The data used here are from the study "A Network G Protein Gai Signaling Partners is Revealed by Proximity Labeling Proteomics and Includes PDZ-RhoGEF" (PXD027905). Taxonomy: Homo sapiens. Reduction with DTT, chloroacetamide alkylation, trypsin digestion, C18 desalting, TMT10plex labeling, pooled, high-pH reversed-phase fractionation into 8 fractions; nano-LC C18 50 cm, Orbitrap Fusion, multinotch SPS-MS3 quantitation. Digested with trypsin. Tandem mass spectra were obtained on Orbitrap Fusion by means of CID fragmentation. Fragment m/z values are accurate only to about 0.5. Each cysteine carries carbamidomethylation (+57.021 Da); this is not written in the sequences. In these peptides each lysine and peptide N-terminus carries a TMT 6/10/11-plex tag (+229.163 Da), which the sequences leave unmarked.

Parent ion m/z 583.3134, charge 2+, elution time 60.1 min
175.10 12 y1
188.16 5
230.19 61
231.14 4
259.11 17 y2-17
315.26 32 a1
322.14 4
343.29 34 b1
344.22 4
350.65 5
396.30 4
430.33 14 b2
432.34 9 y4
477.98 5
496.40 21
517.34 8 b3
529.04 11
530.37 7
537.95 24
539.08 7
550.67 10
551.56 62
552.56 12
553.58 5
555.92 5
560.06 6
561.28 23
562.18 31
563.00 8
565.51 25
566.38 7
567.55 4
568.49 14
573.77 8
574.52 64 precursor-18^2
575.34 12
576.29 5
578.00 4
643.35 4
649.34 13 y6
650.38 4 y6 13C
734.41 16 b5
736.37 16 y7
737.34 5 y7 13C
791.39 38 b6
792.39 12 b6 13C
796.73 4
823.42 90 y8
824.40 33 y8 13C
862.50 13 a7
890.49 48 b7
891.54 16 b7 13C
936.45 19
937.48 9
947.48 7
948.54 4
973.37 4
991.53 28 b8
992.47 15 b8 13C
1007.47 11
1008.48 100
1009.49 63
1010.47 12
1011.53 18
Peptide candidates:
1. ISSGCGVTR - high, 99%
Molecular formula: C44[13C]4H85N14[15N]O16S
Precursor error: -0.1 ppm
Matched intensity: 45%
Bond coverage: 7 of 8
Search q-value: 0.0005
Organism: Homo sapiens
Precursor neutral mass: 1164.612 Da